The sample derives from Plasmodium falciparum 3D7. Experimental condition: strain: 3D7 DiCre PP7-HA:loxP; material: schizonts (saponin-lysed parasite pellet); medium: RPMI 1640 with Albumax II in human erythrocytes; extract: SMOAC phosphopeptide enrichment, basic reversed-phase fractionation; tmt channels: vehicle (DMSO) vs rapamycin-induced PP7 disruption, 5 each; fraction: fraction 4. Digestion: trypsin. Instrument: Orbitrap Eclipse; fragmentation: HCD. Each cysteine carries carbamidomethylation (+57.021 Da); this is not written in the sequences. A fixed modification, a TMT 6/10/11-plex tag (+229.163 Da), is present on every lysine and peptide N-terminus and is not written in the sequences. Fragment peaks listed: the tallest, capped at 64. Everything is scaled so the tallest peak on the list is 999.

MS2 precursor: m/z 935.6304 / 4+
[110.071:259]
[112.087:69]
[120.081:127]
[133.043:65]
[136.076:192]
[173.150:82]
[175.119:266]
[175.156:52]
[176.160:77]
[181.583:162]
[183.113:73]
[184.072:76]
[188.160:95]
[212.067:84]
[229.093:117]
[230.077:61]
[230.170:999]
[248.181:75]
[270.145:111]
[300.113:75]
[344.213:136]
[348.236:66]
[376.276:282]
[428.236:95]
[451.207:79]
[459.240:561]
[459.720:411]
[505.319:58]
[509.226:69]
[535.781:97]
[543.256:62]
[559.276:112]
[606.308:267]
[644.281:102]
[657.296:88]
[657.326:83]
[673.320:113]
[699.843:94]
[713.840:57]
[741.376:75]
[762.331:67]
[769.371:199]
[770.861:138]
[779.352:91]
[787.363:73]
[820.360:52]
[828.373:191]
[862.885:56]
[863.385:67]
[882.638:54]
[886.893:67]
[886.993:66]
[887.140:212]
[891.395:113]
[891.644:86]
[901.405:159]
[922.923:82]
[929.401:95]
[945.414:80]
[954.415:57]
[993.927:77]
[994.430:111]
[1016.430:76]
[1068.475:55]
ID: NDFYCRNNLNDS[Phospho]FDS[Phospho]LNNNDNNNMNRR (confidence 99%)
Mods: phosphorylation on S12 and phosphorylation on S15
Molecular formula: C141[13C]4H222N49[15N]O59P2S2
Precursor error: -0.1 ppm
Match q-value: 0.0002
Protein: GYF domain-containing protein (PF3D7_0604500, C6KSP3)
Observed mass: 3738.492 Da
What each peak is: 175.119 is y1 | 459.720 is y7^2+ | 344.213 is b1 | 459.240 is b2 | 606.308 is b3 | 769.371 is b4 | 929.401 is b5 | 543.256 is b6^2+ | 657.296 is b8^2+ | 713.840 is b9^2+ | 770.861 is b10^2+ | 828.373 is b11^2+ | 428.236 is y3-NH3 | 559.276 is y4-NH3 | 673.320 is y5-NH3 | 787.363 is y6-NH3 | 901.405 is y7-NH3 | 451.207 is y7-NH3^2+ | 1016.430 is y8-NH3 | 779.352 is y13-H3PO4^2+ | 1068.475 is b6-NH3 | 862.885 is b12-H3PO4^2+ | 993.927 is b14-H3PO4^2+ | 741.376 is a4 | 229.093 is NN internal | 230.077 is ND internal | 112.087 is R-NH3 immonium | 120.081 is F immonium | 133.043 is C(cam) immonium | 136.076 is Y immonium | 230.170 is cleaved tag | 863.385 is b12-H3PO4^2+ isotope | 994.430 is b14-H3PO4^2+ isotope